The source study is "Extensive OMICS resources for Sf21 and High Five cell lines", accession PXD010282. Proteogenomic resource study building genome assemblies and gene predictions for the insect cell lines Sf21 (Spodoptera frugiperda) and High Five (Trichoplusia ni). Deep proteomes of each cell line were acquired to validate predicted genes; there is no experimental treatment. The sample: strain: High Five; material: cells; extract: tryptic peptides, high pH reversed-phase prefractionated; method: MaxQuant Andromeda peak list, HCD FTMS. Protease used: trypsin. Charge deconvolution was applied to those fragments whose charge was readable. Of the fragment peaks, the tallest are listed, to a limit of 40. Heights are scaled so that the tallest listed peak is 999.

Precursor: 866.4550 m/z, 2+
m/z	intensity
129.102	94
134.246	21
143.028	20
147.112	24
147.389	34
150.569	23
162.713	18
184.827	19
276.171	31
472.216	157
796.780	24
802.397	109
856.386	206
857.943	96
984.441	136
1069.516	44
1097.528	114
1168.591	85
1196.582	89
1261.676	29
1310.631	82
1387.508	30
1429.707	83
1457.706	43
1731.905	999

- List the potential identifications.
  (ac)-ASRDPATDQLVNFKK
Confidence: firm, 99%

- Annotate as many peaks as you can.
  y1 (147.112), b4 (472.216), b8 (856.386), b9 (984.441), b10 (1097.528), b11 (1196.582), b12 (1310.631), b13 (1457.706), y1-H2O (129.102), a11 (1168.591), a13 (1429.707), precursor-NH3 2+ (857.943), precursor (1731.905)

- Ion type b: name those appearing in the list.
  b4, b8, b9, b10, b11, b12 and b13.

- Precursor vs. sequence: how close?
  Compared with the calculated m/z (866.4549), the error amounts to +0.2 ppm.